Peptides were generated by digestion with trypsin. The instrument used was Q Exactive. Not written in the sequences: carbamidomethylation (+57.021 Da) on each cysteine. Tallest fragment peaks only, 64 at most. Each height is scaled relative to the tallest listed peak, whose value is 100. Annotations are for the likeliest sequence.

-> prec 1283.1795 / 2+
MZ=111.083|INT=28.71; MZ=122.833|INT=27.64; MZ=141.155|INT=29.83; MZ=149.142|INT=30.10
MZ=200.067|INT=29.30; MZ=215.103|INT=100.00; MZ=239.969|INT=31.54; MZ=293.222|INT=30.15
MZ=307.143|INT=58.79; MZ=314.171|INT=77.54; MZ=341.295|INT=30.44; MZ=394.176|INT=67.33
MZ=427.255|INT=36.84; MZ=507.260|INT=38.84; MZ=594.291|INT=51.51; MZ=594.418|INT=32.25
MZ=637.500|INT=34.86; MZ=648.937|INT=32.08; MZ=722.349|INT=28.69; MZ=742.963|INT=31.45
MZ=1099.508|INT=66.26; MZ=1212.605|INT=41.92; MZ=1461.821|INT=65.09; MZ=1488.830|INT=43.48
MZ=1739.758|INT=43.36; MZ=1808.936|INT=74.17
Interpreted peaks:
- y2 +CK, 307.143
- y3 +S, 394.176
- y4 +I, 507.260
- y5 +S, 594.291
- y10, 1099.508
- y17, 1808.936
- b2 +DV, 215.103
- b3 +V, 314.171
- b4 +L, 427.255
Candidate: DVVLTQTPLSLSVIPGETVSISCK and a sodium ion in place of a proton (+21.982 Da), position not fixed by the fragments
How sure: 40%
Precursor neutral mass: 2564.344 Da